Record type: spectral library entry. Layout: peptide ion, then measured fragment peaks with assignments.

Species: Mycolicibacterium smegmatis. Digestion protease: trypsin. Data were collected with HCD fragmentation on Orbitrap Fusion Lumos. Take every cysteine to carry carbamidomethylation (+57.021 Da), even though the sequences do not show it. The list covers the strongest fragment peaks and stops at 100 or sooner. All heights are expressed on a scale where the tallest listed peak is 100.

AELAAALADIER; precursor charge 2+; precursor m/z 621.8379
(858.463,100) = y8
(787.427,88) = y7
(201.086,82) = b2
(603.307,71) = y5
(716.390,70) = y6
(929.501,68) = y9
(314.170,52) = b3
(532.270,29) = y4
(417.244,26) = y3
(173.091,24) = a2
(385.207,23) = b4
(1042.584,19) = y10
(527.281,16) = b6
(175.118,15) = y1
(185.128,14) = LA internal
(456.243,14) = b5
(327.201,12) = LAAA internal
(256.165,12) = LAA internal
(178.222,11)
(411.222,11)
(272.123,9)
(157.133,9) = LA-CO internal
(343.161,8)
(428.249,8) = a5
(438.233,8) = b5-H2O
(340.186,7)
(214.118,7) = AAA internal
(482.259,7)
(296.159,6) = b3-H2O
(227.102,6)
(155.081,5)
(640.364,4) = b7
(509.268,3) = b6-H2O
(595.345,3)
(569.328,3)
(699.363,2) = y6-NH3
(706.232,2)
(1200.126,2)
Confidence in the match: very strong, 99%

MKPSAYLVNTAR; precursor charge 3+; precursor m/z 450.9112
(129.102,100)
(461.245,84) = y4
(136.075,70) = imm. Y
(560.313,56) = y5
(432.177,54)
(608.221,49)
(262.139,41)
(607.218,29)
(678.325,22) = b6
(736.316,20)
(419.191,18) = PSAY internal
(175.118,18) = y1
(147.112,16)
(444.219,15)
(673.396,15) = y6
(347.202,14) = y3
(308.088,14)
(130.086,12)
(368.662,11)
(791.410,10) = b7
(615.379,10)
(575.280,8)
(256.128,8) = PSA internal
(585.334,8)
(202.081,8)
(247.143,8)
(391.196,7)
(275.138,7)
(543.288,7) = y5-NH3
(360.150,7)
(377.165,7)
(532.274,7) = PSAYL internal
(723.917,6)
(735.314,5)
(728.462,5)
(865.516,4)
(836.457,4) = y7
(994.543,4)
(944.487,3)
Confidence in the match: very strong, 99%

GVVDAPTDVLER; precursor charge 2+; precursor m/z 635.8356
(829.438,100) = y7
(514.296,40)
(129.102,33) = a2
(537.122,32)
(159.112,29)
(1015.501,28) = y9
(900.475,23) = y8
(343.160,23)
(157.096,21) = b2
(415.223,19) = y7++
(159.091,18)
(288.202,15)
(257.652,13)
(175.118,12) = y1
(414.234,12) = a5
(130.065,11)
(211.143,11)
(450.742,11) = y8++
(516.311,10) = y4
(417.242,9) = y3
(685.324,9)
(215.102,8) = VD internal
(870.408,8)
(315.165,7)
(244.092,7)
(371.155,7)
(216.097,6)
(828.891,6)
(1043.456,6)
(555.132,6)
(854.445,6)
(371.191,6) = b4
(442.229,5) = b5
(680.856,5)
(1084.043,5)
(325.148,5)
(790.576,5)
Confidence in the match: very strong, 99%